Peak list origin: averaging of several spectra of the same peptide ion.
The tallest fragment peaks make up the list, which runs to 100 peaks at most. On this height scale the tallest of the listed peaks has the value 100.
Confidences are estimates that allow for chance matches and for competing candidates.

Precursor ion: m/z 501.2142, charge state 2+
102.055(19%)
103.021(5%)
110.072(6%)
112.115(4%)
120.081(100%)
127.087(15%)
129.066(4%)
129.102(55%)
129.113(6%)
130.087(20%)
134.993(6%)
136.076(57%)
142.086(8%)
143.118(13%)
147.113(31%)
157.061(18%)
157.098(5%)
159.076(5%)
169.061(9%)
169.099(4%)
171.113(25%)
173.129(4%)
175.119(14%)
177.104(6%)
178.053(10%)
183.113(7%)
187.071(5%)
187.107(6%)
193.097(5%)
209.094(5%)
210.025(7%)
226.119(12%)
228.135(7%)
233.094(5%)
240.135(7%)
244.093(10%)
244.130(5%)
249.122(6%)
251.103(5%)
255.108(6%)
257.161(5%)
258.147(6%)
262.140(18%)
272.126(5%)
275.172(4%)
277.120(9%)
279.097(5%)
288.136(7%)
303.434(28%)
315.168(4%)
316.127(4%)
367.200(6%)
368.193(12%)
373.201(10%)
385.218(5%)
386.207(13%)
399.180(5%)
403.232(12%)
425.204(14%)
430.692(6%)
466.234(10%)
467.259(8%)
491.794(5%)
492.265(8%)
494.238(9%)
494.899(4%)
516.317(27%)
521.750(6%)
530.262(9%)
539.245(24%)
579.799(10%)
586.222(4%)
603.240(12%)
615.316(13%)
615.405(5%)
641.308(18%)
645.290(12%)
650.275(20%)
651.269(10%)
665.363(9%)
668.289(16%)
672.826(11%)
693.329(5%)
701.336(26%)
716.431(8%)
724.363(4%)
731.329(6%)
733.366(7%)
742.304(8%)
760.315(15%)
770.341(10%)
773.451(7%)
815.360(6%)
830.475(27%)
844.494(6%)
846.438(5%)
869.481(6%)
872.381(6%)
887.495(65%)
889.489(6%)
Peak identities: 120.08 is imm(F), 136.08 is imm(Y), 129.10 is y1-H2O, 147.11 is y1, 539.25 is y4, 130.09 is y1-NH3, 650.28 is y5-H2O, 102.06 is a1, 262.14 is y2, 668.29 is y5, 425.20 is y3, 651.27 is y5-NH3, 169.06 is b2-H2O, 815.36 is y6, 872.38 is y7, 187.07 is b2, 399.18 is y6-H2O++, 244.13 is y2-H2O, 159.08 is a2, 316.13 is b3-H2O
Candidate peptides:
1) EGFENYDK (prob. 99%)
Modified residues: none | Calculated mass: 1000.4138 Da | Backbone bonds with an ion: 7 of 7

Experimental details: Origin (species): Escherichia coli. Fragmentation | HCD.